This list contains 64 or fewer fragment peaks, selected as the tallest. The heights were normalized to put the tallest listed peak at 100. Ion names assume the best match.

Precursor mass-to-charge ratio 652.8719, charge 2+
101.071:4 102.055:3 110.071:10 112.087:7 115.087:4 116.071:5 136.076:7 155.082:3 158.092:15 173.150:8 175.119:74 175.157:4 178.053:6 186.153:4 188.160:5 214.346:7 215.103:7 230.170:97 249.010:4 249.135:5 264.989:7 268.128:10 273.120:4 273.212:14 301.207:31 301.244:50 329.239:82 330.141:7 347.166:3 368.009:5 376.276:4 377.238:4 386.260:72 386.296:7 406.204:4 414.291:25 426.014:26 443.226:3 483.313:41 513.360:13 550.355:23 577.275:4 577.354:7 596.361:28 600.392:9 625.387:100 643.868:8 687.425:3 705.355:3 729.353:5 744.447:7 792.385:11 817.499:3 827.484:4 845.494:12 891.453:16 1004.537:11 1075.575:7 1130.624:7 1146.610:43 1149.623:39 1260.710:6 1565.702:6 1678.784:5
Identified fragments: 175.119 = y1+ +R, 347.166 = y3+ +GD, 705.355 = y7+, 792.385 = y8+ +S, 891.453 = y9+ +V, 1004.537 = y10+ +I, 301.207 = b1+ +(tmt)-A, 414.291 = b2+ +I, 513.360 = b3+ +V, 600.392 = b4+ +S, 687.425 = b5+ +S, 744.447 = b6+ +G, 845.494 = b7+ +T, 1130.624 = b10+ +LGD, 158.092 = y1-NH3+, 273.120 = y2-NH3+, 330.141 = y3-NH3+, 443.226 = y4-NH3+, 827.484 = b7-H2O+, 273.212 = a1+, 386.296 = a2+, 817.499 = a7+, 643.868 = prec-H2O++, 112.087 = immonium R-NH3, 230.170 = cleaved tag
Ranking:
#1 (tmt)-AIVSSGTLGDR	near certain, 99%
Formula: C52[13C]4H98N15[15N]O19; Error: -0.5 ppm; Bonds covered: 9 of 10; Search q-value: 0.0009; From protein: CCAAT/enhancer-binding protein zeta (CEBPZ, Q03701); Species: Homo sapiens; Neutral mass: 1303.729 Da; Order not shown by the fragments: G9-D10

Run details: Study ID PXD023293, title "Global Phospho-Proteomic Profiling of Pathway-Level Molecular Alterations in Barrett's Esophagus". Source species: Homo sapiens. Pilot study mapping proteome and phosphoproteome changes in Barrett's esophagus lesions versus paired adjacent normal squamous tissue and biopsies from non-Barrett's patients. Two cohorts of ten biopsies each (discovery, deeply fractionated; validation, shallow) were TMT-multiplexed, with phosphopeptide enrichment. Sample details: material: esophageal biopsy; multiplexed: Barrett's esophagus, paired adjacent normal and non-Barrett's control biopsies. Enzyme: trypsin. The instrument used was Q Exactive HF-X. Multiply charged fragments may be listed at their singly charged m/z, since the data were charge-deconvoluted.